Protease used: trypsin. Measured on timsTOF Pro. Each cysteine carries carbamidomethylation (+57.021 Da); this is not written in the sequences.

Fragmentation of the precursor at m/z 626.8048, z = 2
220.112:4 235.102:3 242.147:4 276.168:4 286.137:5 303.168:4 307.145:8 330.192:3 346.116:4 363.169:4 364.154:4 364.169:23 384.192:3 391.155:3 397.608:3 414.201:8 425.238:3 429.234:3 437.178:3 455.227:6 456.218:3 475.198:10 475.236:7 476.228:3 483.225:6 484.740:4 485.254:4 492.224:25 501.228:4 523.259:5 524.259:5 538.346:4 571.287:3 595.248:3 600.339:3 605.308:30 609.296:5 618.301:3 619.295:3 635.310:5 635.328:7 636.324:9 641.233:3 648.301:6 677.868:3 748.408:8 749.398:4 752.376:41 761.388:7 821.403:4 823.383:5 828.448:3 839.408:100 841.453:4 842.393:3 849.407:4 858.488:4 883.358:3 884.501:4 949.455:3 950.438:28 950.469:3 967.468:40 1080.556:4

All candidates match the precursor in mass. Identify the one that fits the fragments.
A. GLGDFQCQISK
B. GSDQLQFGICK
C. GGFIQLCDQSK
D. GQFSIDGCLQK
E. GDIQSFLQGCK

Option: E; peptide: GDIQSFLQGCK. Matching b and y ions: 1 for A, 3 for B, 0 for C, 2 for D and 13 for E.

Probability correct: 99%
Explained peaks:
286.137  b3+
307.145  y2+
346.116  internal-QGC
363.169  internal-QSF
364.169  y3+
414.201  b4+
475.198  y4-NH3+
475.236  y8-H2O++
483.225  b5-H2O+
492.224  y4+
501.228  b5+
605.308  y5+
648.301  b6+
752.376  y6+
761.388  b7+
821.403  y7-H2O+
839.408  y7+
949.455  y8-H2O+
950.438  y8-NH3+
967.468  y8+
1080.556  y9+